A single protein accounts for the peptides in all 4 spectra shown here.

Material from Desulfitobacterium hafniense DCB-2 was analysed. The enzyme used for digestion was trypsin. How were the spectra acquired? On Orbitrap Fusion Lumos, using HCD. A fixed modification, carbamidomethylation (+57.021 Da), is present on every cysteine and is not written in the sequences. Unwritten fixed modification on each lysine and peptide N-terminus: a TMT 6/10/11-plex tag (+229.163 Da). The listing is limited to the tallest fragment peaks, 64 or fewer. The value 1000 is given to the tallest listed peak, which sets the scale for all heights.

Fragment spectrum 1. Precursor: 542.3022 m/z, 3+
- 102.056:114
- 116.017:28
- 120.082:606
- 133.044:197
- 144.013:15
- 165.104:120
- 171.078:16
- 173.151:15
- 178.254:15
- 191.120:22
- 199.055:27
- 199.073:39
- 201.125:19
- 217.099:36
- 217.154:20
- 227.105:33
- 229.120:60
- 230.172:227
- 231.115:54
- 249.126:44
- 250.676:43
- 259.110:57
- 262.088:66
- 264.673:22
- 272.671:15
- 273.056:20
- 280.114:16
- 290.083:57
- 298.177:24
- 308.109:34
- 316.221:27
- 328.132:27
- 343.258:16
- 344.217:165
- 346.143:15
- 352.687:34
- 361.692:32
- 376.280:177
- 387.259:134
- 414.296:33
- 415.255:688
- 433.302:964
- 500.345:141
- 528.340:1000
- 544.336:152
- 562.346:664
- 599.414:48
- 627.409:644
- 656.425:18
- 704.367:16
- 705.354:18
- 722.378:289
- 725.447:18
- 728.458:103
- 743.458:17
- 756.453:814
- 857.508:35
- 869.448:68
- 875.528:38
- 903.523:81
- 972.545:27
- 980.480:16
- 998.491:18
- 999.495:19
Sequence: NAIVEFCEGK, 0.99
Labelled peaks: 376.28: y1; 433.30: y2; 217.15: y2^2; 562.35: y3; 722.38: y4; 361.69: y4^2; 869.45: y5; 998.49: y6; 344.22: b1; 415.26: b2; 528.34: b3; 627.41: b4; 756.45: b5; 903.52: b6; 544.34: y3-H2O; 272.67: y3-H2O^2; 704.37: y4-H2O; 705.35: y4-NH3; 352.69: y4-H2O^2; 980.48: y6-H2O; 316.22: a1; 387.26: a2; 500.35: a3; 599.41: a4; 728.46: a5; 875.53: a6; 201.13: VE-CO internal; 229.12: VE internal; 262.09: CE-CO internal; 280.11: FC-CO internal; 290.08: CE internal; 308.11: FC internal; 102.06: E immonium; 120.08: F immonium; 133.04: C(cam) immonium; 230.17: tag ion; 999.50: y6+i

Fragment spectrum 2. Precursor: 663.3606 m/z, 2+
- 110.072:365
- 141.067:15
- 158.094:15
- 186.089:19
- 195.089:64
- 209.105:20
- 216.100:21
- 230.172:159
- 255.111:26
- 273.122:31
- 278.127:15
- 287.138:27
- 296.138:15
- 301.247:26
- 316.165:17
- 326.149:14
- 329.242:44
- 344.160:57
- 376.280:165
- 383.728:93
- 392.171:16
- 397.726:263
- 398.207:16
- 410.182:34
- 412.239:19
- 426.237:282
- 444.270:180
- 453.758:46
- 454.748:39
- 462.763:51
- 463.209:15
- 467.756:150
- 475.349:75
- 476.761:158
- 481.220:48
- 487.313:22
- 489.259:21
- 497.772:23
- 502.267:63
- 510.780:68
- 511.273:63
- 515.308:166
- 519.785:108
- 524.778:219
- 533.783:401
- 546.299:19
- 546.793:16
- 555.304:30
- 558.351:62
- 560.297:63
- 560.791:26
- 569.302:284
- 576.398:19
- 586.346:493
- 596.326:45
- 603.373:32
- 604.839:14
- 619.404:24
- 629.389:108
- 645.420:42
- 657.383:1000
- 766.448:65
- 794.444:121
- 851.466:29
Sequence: VDAAAHGTNAVA, 0.99
Labelled peaks: 329.24: b1; 444.27: b2; 515.31: b3; 586.35: b4; 657.38: b5; 794.44: b6; 397.73: b6^2; 851.47: b7; 426.24: b7^2; 476.76: b8^2; 533.78: b9^2; 569.30: b10^2; 467.76: b8-H2O^2; 524.78: b9-H2O^2; 560.30: b10-H2O^2; 560.79: b10-NH3^2; 301.25: a1; 487.31: a3; 558.35: a4; 629.39: a5; 766.45: a6; 158.09: NA-CO internal; 186.09: NA internal; 195.09: HG internal; 209.11: AH internal; 216.10: TN internal; 255.11: GTN-H2O internal; 273.12: GTN internal; 278.13: HGT-H2O internal; 287.14: TNA internal; 296.14: HGT internal; 344.16: GTNA internal; 410.18: HGTN internal; 110.07: H immonium; 230.17: tag ion

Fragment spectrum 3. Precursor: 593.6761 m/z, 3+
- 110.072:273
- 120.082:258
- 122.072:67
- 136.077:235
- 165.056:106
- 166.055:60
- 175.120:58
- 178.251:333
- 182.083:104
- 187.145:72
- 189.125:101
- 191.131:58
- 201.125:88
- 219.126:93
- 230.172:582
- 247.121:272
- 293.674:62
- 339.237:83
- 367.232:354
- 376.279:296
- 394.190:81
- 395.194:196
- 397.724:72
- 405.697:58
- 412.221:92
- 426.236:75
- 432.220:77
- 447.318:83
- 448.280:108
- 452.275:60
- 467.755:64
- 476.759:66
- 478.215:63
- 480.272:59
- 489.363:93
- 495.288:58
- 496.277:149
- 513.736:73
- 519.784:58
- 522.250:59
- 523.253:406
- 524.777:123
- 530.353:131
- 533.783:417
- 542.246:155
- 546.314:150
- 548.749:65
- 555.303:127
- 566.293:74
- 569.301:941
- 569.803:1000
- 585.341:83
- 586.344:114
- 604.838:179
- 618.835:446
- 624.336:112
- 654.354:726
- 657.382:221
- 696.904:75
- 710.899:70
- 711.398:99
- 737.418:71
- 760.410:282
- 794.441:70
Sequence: VDAAAHGTNAVAIAVVA, 0.99
Labelled peaks: 189.13: y2; 586.34: b4; 657.38: b5; 794.44: b6; 397.72: b6^2; 426.24: b7^2; 476.76: b8^2; 533.78: b9^2; 569.30: b10^2; 618.84: b11^2; 654.35: b12^2; 710.90: b13^2; 467.76: b8-H2O^2; 524.78: b9-H2O^2; 110.07: H immonium; 230.17: tag ion; 569.80: b10^2+i; 711.40: b13^2+i

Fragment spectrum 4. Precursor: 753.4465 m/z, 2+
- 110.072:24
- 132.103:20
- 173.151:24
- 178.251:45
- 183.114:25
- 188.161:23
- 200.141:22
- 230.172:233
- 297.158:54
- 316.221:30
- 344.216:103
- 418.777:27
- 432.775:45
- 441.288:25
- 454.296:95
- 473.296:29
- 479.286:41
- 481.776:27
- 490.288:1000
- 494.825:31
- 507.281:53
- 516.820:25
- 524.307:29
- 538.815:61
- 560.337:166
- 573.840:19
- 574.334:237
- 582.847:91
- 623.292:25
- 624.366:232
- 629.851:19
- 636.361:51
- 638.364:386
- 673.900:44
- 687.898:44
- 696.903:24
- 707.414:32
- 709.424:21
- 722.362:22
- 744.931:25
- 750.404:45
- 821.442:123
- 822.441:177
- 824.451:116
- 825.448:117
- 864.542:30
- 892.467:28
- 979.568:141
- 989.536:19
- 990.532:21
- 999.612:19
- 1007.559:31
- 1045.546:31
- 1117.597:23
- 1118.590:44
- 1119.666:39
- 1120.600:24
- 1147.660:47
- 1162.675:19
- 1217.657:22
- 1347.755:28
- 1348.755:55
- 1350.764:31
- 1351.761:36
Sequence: NYKDPAQVL, 0.99
Labelled peaks: 132.10: y1; 999.61: y7; 1162.68: y8; 344.22: b1; 507.28: b2; 864.54: b3; 979.57: b4; 490.29: b4^2; 538.82: b5^2; 1147.66: b6; 574.33: b6^2; 638.36: b7^2; 687.90: b8^2; 481.78: b4-NH3^2; 629.85: b7-NH3^2; 316.22: a1; 479.29: a2; 1119.67: a6; 744.93: p-NH3^2; 297.16: PAQ internal; 473.30: KD internal; 636.36: YKD internal; 230.17: tag ion

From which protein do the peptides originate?
Uncharacterized protein (Dhaf_3720, B8FRH6).

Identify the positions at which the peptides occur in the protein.
VDAAAHGTNAVA (41-52), VDAAAHGTNAVAIAVVA (41-57), NYKDPAQVL (92-100), NAIVEFCEGK (129-138).

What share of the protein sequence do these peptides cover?
20% (36 of 183 residues).